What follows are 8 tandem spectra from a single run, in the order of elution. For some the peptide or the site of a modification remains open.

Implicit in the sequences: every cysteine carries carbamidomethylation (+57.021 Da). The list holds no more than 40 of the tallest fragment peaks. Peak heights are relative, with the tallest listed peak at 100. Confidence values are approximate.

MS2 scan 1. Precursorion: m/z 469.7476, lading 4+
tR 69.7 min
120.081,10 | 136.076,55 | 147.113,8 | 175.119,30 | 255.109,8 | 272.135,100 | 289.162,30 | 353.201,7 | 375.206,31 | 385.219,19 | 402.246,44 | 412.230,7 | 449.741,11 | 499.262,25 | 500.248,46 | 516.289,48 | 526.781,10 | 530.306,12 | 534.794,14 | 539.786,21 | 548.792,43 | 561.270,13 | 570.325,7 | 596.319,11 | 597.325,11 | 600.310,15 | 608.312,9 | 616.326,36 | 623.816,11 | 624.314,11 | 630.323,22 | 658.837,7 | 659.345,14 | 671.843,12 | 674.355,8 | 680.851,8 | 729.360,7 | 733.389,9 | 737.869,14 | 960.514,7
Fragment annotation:
| m/z | ion |
|---|---|
| 136.076 | imm(Y) |
| 175.119 | y1 |
| 255.109 | b2-NH3 |
| 272.135 | b2 |
| 289.162 | y2 |
| 385.219 | b3 |
| 402.246 | y3 |
| 449.741 | b7(2+) |
| 499.262 | y4-NH3 |
| 500.248 | b4 |
| 516.289 | y4 |
| 539.786 | b9-H2O(2+) |
| 548.792 | b9(2+) |
| 600.310 | y5-NH3 |
| 623.816 | y10-NH3(2+) |
| 624.314 | y10-NH3(2+) 13C |
| 630.323 | b10(2+) |
| 671.843 | b11-H2O(2+) |
| 680.851 | b11(2+) |
| 729.360 | b12-NH3(2+) |
| 737.869 | b12(2+) |
Sequence: RN(deam)LDIERPTYTNLNR [firm, 99%]
Intensity explained: 72%; Residues the ladder does not order: R1-N2, I5-R7, P8-T9

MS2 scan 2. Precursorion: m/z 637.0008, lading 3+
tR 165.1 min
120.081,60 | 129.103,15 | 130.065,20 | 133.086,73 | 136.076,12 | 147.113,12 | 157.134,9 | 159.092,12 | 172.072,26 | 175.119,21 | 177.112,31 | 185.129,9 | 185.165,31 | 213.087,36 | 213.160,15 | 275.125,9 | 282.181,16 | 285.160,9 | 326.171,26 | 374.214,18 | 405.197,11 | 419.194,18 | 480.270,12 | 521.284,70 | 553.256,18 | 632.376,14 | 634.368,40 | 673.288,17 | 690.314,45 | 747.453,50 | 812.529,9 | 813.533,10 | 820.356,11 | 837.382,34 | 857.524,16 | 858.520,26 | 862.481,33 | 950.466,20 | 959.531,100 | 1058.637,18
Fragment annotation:
| m/z | ion |
|---|---|
| 120.081 | imm(F) |
| 172.072 | b1 |
| 175.119 | y1 |
| 213.087 | PD internal |
| 275.125 | HH internal |
| 326.171 | IPD internal |
| 374.214 | y3 |
| 419.194 | b6(2+) |
| 480.270 | y8(2+) |
| 521.284 | y4 |
| 553.256 | b4 |
| 634.368 | y5 |
| 673.288 | b5-NH3 |
| 690.314 | b5 |
| 747.453 | y6 |
| 820.356 | b6-NH3 |
| 837.382 | b6 |
| 862.481 | y7 |
| 950.466 | b7 |
| 959.531 | y8 |
Sequence: (carb)-QIMHHFIPDLLFAQR [firm, 99%]
Intensity explained: 64%; Species: Homo sapiens; Residues the ladder does not order: I2-H4, A13-Q14

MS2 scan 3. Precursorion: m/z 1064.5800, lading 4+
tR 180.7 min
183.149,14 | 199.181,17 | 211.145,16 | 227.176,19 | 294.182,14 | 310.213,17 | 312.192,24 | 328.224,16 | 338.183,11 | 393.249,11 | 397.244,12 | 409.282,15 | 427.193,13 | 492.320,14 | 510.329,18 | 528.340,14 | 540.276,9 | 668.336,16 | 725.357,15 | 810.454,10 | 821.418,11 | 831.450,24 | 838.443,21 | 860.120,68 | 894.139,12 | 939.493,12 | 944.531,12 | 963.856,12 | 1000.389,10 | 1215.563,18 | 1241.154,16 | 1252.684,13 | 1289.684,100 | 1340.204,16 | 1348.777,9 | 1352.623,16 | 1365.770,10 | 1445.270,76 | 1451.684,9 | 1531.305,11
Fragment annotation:
| m/z | ion |
|---|---|
| 183.149 | LP-CO internal |
| 199.181 | a2 |
| 211.145 | LP internal |
| 227.176 | b2 |
| 294.182 | PPV internal |
| 310.213 | b3-H2O |
| 312.192 | PLT internal |
| 328.224 | b3 |
| 338.183 | y2 |
| 393.249 | PPVV internal |
| 409.282 | b4-H2O |
| 427.193 | PSNQ internal |
| 492.320 | PPVVV internal |
| 510.329 | b5-H2O |
| 528.340 | b5 |
| 540.276 | PSNQL internal |
| 668.336 | PSNQLQ internal |
| 860.120 | y23(3+) |
| 963.856 | y26(3+) |
| 1215.563 | y10 |
| 1241.154 | y22(2+) |
| 1252.684 | b12 |
| 1289.684 | y23(2+) |
| 1340.204 | y24(2+) |
| 1352.623 | y11 |
| 1365.770 | b13 |
| 1445.270 | y26(2+) |
| 1451.684 | y12 |
Sequence: ILTVTPSNQLQGLPLTPPVVVTHGVQIVHSSGELFQEYR isolated at M+1 [good, 90%]
Intensity explained: 80%; Species: Homo sapiens; Residues the ladder does not order: V4-T5, P6-G12, P14-L15, P18-I27, S30-E37, Y38-R39

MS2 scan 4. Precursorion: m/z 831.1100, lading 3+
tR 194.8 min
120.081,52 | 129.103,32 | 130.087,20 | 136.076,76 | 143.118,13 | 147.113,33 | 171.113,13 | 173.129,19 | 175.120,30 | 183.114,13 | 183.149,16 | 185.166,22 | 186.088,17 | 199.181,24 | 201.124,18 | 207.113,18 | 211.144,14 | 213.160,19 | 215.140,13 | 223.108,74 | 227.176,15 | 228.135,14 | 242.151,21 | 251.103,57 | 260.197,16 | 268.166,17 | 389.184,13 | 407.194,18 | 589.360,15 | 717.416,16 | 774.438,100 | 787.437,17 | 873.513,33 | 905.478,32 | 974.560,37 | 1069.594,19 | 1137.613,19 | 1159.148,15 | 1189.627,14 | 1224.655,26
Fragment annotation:
| m/z | ion |
|---|---|
| 129.103 | y1-H2O |
| 130.087 | y1-NH3 |
| 136.076 | imm(Y) |
| 143.118 | GI-CO internal |
| 147.113 | y1 |
| 171.113 | GI internal |
| 173.129 | TV-CO internal |
| 183.114 | TV-H2O internal |
| 186.088 | AN internal |
| 199.181 | LI-CO internal |
| 201.124 | TV internal |
| 215.140 | TL internal |
| 223.108 | a2 |
| 227.176 | LI internal |
| 242.151 | GIA internal |
| 251.103 | b2 |
| 260.197 | y2 |
| 389.184 | b4-H2O |
| 407.194 | b4 |
| 589.360 | y5 |
| 717.416 | y6 |
| 774.438 | y7 |
| 787.437 | b8-H2O |
| 873.513 | y8 |
| 974.560 | y9 |
| 1137.613 | y10 |
| 1224.655 | y11 |
Sequence: SYVGIATLIANYSYTVGQSELIK isolated at M+1 [good, 90%]
Intensity explained: 73%; Species: Homo sapiens; Residues the ladder does not order: S1-Y2, V3-G4, I5-Y12, S19-L21

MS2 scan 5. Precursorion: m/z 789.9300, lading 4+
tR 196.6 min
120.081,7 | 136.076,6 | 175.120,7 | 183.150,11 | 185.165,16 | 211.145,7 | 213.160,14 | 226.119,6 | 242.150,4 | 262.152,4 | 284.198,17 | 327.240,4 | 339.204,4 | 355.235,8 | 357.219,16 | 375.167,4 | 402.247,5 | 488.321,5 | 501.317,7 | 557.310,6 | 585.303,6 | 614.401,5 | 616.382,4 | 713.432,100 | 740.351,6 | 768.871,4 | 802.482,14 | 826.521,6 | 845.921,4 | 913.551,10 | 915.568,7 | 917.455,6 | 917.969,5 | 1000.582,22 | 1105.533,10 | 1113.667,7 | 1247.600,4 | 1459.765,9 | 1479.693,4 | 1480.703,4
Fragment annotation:
| m/z | ion |
|---|---|
| 120.081 | imm(F) |
| 136.076 | imm(Y) |
| 175.120 | y1 |
| 183.150 | PL-CO internal |
| 211.145 | PL internal |
| 226.119 | PQ internal |
| 242.150 | QL internal |
| 262.152 | y2 |
| 339.204 | LPQ internal |
| 355.235 | QLL internal |
| 357.219 | y6(2+) |
| 375.167 | PGYG internal |
| 488.321 | y4 |
| 585.303 | PGYGPI internal |
| 616.382 | y5 |
| 713.432 | y6 |
| 826.521 | y7 |
| 913.551 | y8 |
| 1000.582 | y9 |
| 1113.667 | y10 |
| 1459.765 | b13 |
Sequence: (ac)-LVAAPLFELYDNAPGYGPIISSLPQLLSR [good, 90%]
Intensity explained: 64%; Species: Homo sapiens; Residues the ladder does not order: L1-A13, P14-I19

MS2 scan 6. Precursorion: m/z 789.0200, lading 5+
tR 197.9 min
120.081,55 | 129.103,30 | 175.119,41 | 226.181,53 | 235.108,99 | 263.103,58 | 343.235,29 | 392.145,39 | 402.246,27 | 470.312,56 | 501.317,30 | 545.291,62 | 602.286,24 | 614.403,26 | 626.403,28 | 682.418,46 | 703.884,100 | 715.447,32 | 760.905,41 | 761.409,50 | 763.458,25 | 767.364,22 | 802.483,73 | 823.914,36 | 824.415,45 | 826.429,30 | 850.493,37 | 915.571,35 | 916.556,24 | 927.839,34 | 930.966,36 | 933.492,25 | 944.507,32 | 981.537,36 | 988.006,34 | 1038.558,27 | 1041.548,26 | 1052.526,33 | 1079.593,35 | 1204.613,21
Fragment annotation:
| m/z | ion |
|---|---|
| 120.081 | imm(F) |
| 175.119 | y1 |
| 343.235 | b3 |
| 470.312 | y4 |
| 602.286 | PELFD internal |
| 626.403 | y6 |
| 682.418 | b6 |
| 703.884 | y13(2+) |
| 760.905 | y14(2+) |
| 761.409 | y14(2+) 13C |
| 763.458 | y7 |
| 826.429 | y15(2+) |
| 850.493 | y8 |
| 933.492 | y17(2+) |
| 944.507 | b8 |
| 981.537 | y9 |
| 1038.558 | b18(2+) |
Sequence: KLTPELFDSQPDLLHQ(deam)LVTLMNPNTLMSHGVPVVR [tentative, 40%] or KLTPELFDSQ(deam)PDLLHQLVTLMNPNTLMSHGVPVVR [speculative, 35%] or KLTPELFDSQPDLLHQLVTLMNPNTLMSHGVPVVR isolated at M+1 [speculative, 15%]
Species: Homo sapiens

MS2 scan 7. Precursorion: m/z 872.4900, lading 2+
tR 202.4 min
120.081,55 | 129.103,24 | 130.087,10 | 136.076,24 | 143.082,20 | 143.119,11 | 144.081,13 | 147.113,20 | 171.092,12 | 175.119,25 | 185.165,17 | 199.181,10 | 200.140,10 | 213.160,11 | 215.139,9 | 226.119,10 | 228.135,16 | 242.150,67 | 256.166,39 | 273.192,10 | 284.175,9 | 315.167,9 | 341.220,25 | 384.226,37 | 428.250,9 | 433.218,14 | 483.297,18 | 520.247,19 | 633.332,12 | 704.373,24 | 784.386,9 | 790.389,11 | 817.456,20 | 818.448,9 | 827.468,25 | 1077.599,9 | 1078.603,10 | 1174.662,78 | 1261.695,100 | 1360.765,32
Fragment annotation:
| m/z | ion |
|---|---|
| 120.081 | imm(F) |
| 143.082 | b1 |
| 175.119 | y1 |
| 200.140 | QV-CO internal |
| 228.135 | QV internal |
| 242.150 | IQ internal |
| 256.166 | b2 |
| 315.167 | QVS internal |
| 341.220 | IQV internal |
| 384.226 | b3 |
| 428.250 | IQVS internal |
| 433.218 | y4 |
| 483.297 | b4 |
| 520.247 | y5 |
| 633.332 | y6 |
| 704.373 | y7 |
| 817.456 | y8 |
| 1077.599 | y10 |
| 1078.603 | y10 13C |
| 1174.662 | y11 |
| 1261.695 | y12 |
| 1360.765 | y13 |
Sequence: (carb)-VIQVSPFLLALSGNSR [firm, 99%]
Intensity explained: 73%; Species: Homo sapiens; Residues the ladder does not order: F7-L8, G13-S15

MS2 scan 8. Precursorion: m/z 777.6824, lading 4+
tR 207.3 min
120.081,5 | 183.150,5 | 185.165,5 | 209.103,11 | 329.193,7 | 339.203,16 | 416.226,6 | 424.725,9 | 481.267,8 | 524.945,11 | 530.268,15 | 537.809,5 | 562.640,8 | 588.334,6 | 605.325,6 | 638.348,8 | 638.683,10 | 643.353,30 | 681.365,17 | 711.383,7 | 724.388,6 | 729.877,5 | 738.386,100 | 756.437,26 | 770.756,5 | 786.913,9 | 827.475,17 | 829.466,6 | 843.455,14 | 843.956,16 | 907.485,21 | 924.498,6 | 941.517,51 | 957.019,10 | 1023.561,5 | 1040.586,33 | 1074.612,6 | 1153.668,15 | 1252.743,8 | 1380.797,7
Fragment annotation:
| m/z | ion |
|---|---|
| 120.081 | imm(F) |
| 329.193 | y3 |
| 339.203 | PLQ internal |
| 416.226 | y4 |
| 530.268 | y5 |
| 643.353 | y6 |
| 756.437 | y7 |
| 827.475 | y8 |
| 924.498 | y9-NH3 |
| 941.517 | y9 |
| 1023.561 | y10-NH3 |
| 1040.586 | y10 |
| 1153.668 | y11 |
| 1252.743 | y12 |
| 1380.797 | y13 |
Sequence: (ac)-HAFEIIHLLTGENPLQVLVNAIINSGPR [good, 90%]
Intensity explained: 44%; Species: Homo sapiens; Residues the ladder does not order: H1-L15, G26-R28

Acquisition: The origin of the sample is Homo sapiens. Proteins were proteolysed with trypsin. Note that fragmentation was by HCD.